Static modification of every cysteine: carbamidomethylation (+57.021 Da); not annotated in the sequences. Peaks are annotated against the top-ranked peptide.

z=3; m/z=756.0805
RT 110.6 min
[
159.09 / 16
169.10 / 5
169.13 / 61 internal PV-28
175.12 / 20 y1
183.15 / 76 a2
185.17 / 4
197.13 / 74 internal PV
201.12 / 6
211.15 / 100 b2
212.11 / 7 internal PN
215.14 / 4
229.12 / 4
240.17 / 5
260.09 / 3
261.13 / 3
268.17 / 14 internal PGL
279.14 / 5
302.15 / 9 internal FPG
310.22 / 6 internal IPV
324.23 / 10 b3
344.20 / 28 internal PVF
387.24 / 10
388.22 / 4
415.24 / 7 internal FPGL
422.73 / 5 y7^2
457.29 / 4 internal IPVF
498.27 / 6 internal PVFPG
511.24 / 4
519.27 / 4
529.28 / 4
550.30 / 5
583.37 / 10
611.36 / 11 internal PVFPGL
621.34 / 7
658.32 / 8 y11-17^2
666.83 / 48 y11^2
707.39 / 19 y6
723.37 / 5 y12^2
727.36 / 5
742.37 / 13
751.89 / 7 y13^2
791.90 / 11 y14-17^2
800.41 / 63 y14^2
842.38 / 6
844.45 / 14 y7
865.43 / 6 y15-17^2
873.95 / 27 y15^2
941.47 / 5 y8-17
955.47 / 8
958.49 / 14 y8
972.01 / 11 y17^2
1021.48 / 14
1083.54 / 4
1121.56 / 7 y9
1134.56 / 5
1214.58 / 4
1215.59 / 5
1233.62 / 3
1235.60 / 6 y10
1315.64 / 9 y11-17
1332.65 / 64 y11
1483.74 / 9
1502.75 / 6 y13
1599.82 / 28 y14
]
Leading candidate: IPIPVFPGLPNYNHGNYVVR (confidence 0.99)
Mods: none
Elemental formula: C108H160N28O26
Calculated mass: 2265.2059 Da
Share of listed intensity explained: 82%
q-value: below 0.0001
From protein: Electron transfer flavoprotein-ubiquinone oxidoreductase (101743256, A0A8R1WJ30)
Position in protein: 144-163
Organism: Bombyx mori
Neutral mass: 2265.220 Da
Residues whose order the peaks leave open: I1-P2, P4-V5, G15-V19

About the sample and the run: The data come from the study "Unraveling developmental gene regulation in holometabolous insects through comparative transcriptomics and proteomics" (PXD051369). Material from Bombyx mori was analysed. Recorded for this sample: material: whole animal; time: egg, freshly laid (white); stage: egg. Digestion of the proteins employed trypsin. Spectra were recorded on Orbitrap Exploris 480 using HCD fragmentation.